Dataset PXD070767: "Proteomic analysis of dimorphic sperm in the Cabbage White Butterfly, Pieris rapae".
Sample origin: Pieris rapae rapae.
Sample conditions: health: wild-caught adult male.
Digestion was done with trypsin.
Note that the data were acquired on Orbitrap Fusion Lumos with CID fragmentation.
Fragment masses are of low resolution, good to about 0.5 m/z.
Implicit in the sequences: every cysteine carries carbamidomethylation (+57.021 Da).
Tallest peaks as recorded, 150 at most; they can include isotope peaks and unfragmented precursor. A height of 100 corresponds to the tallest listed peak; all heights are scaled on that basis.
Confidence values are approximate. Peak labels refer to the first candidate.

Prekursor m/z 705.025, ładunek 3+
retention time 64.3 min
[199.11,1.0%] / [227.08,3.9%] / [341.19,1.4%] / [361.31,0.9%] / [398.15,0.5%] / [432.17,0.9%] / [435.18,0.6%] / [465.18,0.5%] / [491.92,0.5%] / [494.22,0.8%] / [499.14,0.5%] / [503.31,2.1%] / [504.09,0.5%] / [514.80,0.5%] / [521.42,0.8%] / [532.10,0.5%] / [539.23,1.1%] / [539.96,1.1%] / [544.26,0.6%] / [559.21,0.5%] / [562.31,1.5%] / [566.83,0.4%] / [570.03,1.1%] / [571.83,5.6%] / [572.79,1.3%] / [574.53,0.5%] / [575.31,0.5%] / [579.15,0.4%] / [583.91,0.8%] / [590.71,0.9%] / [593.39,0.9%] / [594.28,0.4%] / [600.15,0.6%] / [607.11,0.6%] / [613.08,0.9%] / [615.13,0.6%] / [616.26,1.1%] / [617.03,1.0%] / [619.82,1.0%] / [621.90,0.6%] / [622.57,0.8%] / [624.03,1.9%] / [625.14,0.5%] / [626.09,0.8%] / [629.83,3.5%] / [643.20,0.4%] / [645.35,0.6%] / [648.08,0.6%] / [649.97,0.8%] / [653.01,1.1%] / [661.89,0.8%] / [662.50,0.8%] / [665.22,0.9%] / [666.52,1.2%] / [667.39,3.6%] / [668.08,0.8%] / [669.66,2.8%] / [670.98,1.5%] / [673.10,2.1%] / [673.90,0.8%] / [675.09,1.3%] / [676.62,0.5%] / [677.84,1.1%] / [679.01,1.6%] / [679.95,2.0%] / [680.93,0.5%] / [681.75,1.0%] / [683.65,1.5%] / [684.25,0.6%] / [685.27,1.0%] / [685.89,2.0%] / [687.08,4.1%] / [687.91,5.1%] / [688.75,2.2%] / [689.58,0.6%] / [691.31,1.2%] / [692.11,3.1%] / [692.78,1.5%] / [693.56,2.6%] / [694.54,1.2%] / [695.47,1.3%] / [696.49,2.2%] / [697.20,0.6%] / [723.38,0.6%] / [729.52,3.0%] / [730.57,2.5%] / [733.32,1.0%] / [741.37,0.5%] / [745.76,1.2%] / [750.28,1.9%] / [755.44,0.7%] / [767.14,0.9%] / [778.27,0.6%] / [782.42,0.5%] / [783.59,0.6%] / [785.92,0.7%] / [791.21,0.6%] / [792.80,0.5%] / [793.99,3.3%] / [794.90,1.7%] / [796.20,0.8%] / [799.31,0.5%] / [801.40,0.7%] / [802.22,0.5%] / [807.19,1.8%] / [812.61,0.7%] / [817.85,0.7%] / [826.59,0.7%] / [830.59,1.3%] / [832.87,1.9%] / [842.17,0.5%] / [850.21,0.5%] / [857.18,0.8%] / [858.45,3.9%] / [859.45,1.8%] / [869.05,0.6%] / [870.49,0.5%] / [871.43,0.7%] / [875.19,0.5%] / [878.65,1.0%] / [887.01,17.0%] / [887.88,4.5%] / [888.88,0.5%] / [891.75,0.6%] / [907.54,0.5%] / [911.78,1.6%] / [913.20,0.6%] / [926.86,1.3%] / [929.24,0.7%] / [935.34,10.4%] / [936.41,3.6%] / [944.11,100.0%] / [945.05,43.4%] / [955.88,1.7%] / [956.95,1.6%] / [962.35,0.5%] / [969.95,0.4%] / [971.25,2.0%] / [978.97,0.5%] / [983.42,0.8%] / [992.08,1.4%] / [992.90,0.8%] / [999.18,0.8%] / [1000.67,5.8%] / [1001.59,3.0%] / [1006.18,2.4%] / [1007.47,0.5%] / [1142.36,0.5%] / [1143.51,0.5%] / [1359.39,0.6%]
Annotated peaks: {"571.83": "y9^2+", "679.95": "y11^2+ +TD", "729.52": "y12^2+ +V", "793.99": "y13^2+ +E", "858.45": "y14^2+ +E", "887.01": "y15^2+ +G", "944.11": "y16^2+ +N", "1000.67": "y17^2+ +I", "667.39": "y17^3+", "227.08": "b2 +II", "935.34": "y16-H2O^2+ or y16-NH3^2+"}
Shortlist:
- IINGEEVTDGRPYM(+15.99)VYLK	confident
Modifications: oxidation on M14
Chemical formula: C94H149N23O30S
Share of listed intensity explained: 45%
Bonds covered: 8 of 17
Neutral mass: 2112.053 Da